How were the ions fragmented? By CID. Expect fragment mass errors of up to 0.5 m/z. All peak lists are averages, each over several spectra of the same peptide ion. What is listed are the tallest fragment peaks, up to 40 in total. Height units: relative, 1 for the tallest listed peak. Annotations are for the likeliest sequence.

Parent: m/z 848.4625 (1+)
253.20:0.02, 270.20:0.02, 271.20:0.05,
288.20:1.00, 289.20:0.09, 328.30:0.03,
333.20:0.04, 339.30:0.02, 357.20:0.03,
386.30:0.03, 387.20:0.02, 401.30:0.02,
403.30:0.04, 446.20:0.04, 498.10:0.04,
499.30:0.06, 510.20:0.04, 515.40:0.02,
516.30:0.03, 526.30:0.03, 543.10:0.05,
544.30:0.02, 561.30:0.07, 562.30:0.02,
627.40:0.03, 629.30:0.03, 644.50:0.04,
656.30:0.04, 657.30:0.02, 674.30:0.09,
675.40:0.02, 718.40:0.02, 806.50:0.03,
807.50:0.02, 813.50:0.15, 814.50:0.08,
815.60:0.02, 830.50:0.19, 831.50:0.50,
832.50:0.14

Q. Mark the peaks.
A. 288.20 y2 +IR | 516.30 y4 +LD | 674.30 b6 | 830.50 precursor-H2O | 831.50 precursor-NH3 | 675.40 b6 iso1

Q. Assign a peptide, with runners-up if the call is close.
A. GFQLDIR (near certain)